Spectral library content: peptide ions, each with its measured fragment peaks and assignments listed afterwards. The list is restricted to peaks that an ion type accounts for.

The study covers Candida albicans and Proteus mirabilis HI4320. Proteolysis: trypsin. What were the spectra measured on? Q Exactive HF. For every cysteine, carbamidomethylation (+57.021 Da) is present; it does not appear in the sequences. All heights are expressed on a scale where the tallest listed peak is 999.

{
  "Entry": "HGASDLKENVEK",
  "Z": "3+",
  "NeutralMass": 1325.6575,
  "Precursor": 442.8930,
  "peakList": [[129.1024,999,"y1-H2O"],[130.0867,295,"y1-NH3"],[147.1132,261,"y1"],[167.0929,63,"a2"],[195.0881,404,"b2"],[248.1140,128,"b3-H2O"],[258.1444,210,"y2-H2O"],[266.1251,120,"b3"],[276.1571,82,"y2"],[335.1451,77,"b4-H2O"],[343.1622,59,"ENV internal"],[353.1561,67,"b4"],[375.2242,48,"y3"],[450.1728,115,"b5-H2O"],[468.1837,406,"b5"],[489.2650,85,"y4"],[581.2660,162,"b6"],[600.2978,77,"y5-H2O"],[618.3041,204,"y5"],[746.4062,67,"y6"]]
}
Conf.: almost certain

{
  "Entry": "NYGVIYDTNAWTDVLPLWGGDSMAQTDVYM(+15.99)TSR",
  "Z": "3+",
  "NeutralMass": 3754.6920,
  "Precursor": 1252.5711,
  "peakList": [[136.0755,136,"immonium Y"],[159.0914,999,"immonium W"],[175.1187,222,"y1"],[183.1487,554,"LP-CO internal"],[211.1434,492,"LP internal"],[217.0808,85,"DT internal"],[250.1179,250,"a2"],[262.1510,195,"y2"],[278.1130,495,"b2"],[316.1489,104,"TDV internal"],[335.1342,645,"b3"],[363.1982,284,"y3"],[397.2206,164,"PLW internal"],[402.1603,135,"DTNA internal"],[406.2068,154,"a4"],[416.1542,116,"WGGD internal"],[417.1721,95,"b4-NH3"],[434.2029,517,"b4"],[446.2328,109,"y4-CH4SO"],[454.2448,160,"PLWG internal"],[510.2330,109,"y4"],[530.2601,86,"b5-NH3"],[547.2894,159,"b5"],[609.2982,201,"y5-CH4SO"],[626.2934,186,"PLWGGD internal"],[673.2936,235,"y5"],[708.3661,243,"y6-CH4SO"],[772.3635,163,"y6"],[887.3849,140,"y7"],[924.4405,176,"y8-CH4SO"],[988.4321,172,"y8"],[1052.5044,130,"y9-CH4SO"],[1111.5011,171,"b10"],[1116.5039,128,"y9"],[1123.5347,212,"y10-CH4SO"],[1187.5332,166,"y10"],[1254.5779,113,"y11-CH4SO"],[1341.6099,190,"y12-CH4SO"],[1405.6003,88,"y12"],[1513.6475,104,"b13"],[1570.6794,327,"y15-CH4SO"],[1634.6794,213,"y15"]]
}
Conf.: highly likely
Other candidates: NYGVIYDTNAWTDVLPLWGGDSM(+15.99)AQTDVYMTSR [less likely]

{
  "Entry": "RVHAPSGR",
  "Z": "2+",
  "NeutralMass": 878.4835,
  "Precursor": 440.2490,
  "peakList": [[157.1092,372,"y1-H2O"],[158.0918,329,"y1-NH3"],[175.1189,878,"y1"],[209.1020,483,"HA internal"],[228.1800,319,"a2"],[239.1487,301,"b2-NH3"],[376.2068,300,"b3-NH3"],[399.2007,400,"y4-NH3"],[416.2250,999,"y4"],[436.2757,406,"a4"],[464.2728,663,"b4"],[487.2611,976,"y5"],[624.3165,852,"y6"],[723.3810,543,"y7"]]
}
Conf.: almost certain

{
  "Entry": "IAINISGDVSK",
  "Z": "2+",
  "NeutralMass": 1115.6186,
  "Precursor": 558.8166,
  "peakList": [[129.1025,561,"y1-H2O"],[130.0865,244,"y1-NH3"],[147.1129,424,"y1"],[157.1337,999,"a2"],[185.1285,867,"b2"],[234.1456,366,"y2"],[299.1713,150,"AIN internal"],[333.2137,296,"y3"],[359.1558,157,"SGDV internal"],[412.2556,114,"b4"],[448.2407,99,"y4"],[505.2645,264,"y5"],[592.2933,721,"y6"],[705.3773,262,"y7"],[802.3988,102,"y8-NH3"],[819.4186,348,"y8"],[932.5026,124,"y9"]]
}
Conf.: almost certain

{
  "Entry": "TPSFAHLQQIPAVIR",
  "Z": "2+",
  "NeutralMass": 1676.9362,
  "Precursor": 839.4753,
  "peakList": [[120.0811,178,"immonium F"],[158.0934,76,"y1-NH3"],[167.0812,106,"PS-H2O internal"],[169.0973,101,"PA internal"],[171.1125,298,"a2"],[175.1188,471,"y1"],[181.1087,65,"AH-CO internal"],[185.0929,104,"PS internal"],[199.1080,195,"b2"],[209.1033,192,"AH internal"],[223.1549,158,"HL-CO internal"],[251.1502,273,"HL internal"],[257.1232,64,"QQ internal"],[268.1287,291,"b3-H2O"],[268.1653,183,"PAV internal"],[271.1783,91,"y2-NH3"],[286.1406,167,"b3"],[288.2057,113,"y2"],[314.1497,108,"PSF-H2O internal"],[322.1866,122,"AHL internal"],[332.1596,153,"PSF internal"],[356.1698,117,"FAH internal"],[403.2000,127,"PSFA internal"],[405.2146,89,"a4"],[415.2018,159,"b4-H2O"],[433.2091,142,"b4"],[476.2530,64,"a5"],[486.2341,135,"b5-H2O"],[504.2444,103,"b5"],[507.2649,85,"HLQQ internal"],[538.3365,181,"y5-NH3"],[540.2535,88,"PSFAH internal"],[555.3617,999,"y5"],[613.3117,186,"a6"],[623.2944,197,"b6-H2O"],[641.3049,199,"b6"],[668.4490,345,"y6"],[736.3742,73,"b7-H2O"],[754.3781,134,"b7"],[796.5037,456,"y7"],[907.5333,172,"y8-NH3"],[924.5615,967,"y8"],[1037.6483,901,"y9"],[1174.7039,568,"y10"],[1245.7362,232,"y11"],[1479.8602,86,"y13"]]
}
Conf.: almost certain

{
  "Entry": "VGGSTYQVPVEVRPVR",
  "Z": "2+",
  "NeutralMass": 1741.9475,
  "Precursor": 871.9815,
  "peakList": [[136.0756,138,"immonium Y"],[157.0970,76,"b2"],[175.1190,531,"y1"],[197.1278,70,"VP internal"],[214.1187,96,"b3"],[228.1350,59,"QV internal"],[237.1242,74,"TY-CO internal"],[265.1180,64,"TY internal"],[283.1394,73,"b4-H2O"],[292.1292,163,"YQ internal"],[301.1514,76,"b4"],[303.1295,56,"GGST internal"],[326.1705,55,"PVE internal"],[354.2148,80,"y3-NH3"],[371.2400,462,"y3"],[384.1867,147,"b5-H2O"],[391.1984,70,"YQV internal"],[393.1774,90,"TYQ internal"],[402.1962,63,"b5"],[476.2902,77,"y8^2"],[492.2455,50,"TYQV internal"],[510.3147,63,"y4-NH3"],[537.2672,49,"a6"],[547.2526,108,"b6-H2O"],[565.2624,83,"b6"],[581.3394,92,"y10-NH3^2"],[609.3845,132,"y5-NH3"],[626.4093,409,"y5"],[665.3207,50,"a7"],[675.3130,120,"b7-H2O"],[676.2951,55,"b7-NH3"],[693.3224,170,"b7"],[774.3732,53,"b8-H2O"],[792.3819,104,"b8"],[934.5485,999,"y8-NH3"],[951.5728,739,"y8"],[1033.6222,160,"y9-NH3"],[1050.6368,111,"y9"],[1161.6792,132,"y10-NH3"],[1178.6897,84,"y10"],[1341.7446,50,"y11"],[1568.8322,68,"b15"],[1586.8690,62,"y14"]]
}
Conf.: almost certain